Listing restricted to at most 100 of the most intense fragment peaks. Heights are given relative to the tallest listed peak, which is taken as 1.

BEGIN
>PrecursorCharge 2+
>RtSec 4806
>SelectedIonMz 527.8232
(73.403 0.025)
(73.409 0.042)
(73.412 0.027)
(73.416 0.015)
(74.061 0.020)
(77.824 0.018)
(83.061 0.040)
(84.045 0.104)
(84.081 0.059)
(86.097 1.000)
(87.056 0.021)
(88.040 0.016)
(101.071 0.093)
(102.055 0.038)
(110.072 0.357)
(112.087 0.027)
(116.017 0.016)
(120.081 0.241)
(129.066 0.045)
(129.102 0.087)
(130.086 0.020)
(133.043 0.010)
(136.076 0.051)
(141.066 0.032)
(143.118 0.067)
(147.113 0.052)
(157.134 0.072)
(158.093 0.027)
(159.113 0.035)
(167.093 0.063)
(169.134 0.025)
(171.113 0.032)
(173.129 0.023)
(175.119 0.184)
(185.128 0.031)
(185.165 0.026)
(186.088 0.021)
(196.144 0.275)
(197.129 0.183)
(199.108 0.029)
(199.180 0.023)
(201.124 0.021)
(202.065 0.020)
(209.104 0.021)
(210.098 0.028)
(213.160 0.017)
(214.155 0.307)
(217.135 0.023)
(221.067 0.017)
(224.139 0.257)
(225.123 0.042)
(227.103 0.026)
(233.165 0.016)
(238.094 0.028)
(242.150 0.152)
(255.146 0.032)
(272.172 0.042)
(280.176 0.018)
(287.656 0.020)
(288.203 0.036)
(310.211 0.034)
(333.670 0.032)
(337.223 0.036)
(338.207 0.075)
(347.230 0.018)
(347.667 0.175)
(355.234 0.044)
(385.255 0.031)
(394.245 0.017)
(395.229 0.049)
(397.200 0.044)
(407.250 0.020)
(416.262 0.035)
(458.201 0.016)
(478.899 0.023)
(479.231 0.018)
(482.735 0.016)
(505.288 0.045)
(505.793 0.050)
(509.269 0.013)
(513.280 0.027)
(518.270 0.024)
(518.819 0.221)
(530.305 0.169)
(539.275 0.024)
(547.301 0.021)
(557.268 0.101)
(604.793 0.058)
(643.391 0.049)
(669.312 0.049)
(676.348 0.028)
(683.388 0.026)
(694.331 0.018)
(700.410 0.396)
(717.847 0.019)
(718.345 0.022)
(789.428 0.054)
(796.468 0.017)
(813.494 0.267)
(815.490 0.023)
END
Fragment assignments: y1 (175.119); y2 (288.203); y3 (416.262); y4 (530.305); y5 (643.391); y6 (700.410); y7 (813.494); y7++ (407.250); b2 (242.150); b3 (355.234); y1-NH3 (158.093); y4-NH3 (513.280); y6-NH3 (683.388); y7-NH3 (796.468); b2-H2O (224.139); b2-NH3 (225.123); b3-H2O (337.223); b3-NH3 (338.207); b4-H2O (394.245); b4-NH3 (395.229); a1 (101.071); a2 (214.155); p-H2O++ (518.819); int. IG-CO (143.118); int. IG (171.113); immonium Q-NH3 (84.045); immonium L/I (86.097); immonium N (87.056); immonium R-NH3 (112.087)
Proposed peptide: QLIGLNQLR
Probability: 99%
Molecular formula: C46H83N15O13
Calculated mass: 1053.6295 Da
Precursor mass error: +2.2 ppm
Intensity explained: 54%
Cleavages seen: 7 of 8
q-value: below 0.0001
Neutral mass: 1053.632 Da

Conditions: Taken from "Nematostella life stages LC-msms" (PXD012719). organism=Nematostella vectensis. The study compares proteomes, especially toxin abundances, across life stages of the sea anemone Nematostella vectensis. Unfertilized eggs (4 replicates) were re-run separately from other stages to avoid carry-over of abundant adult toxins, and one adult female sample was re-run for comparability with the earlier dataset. Cleaved with trypsin. The measurements used Q Exactive as the mass spectrometer and HCD for fragmentation.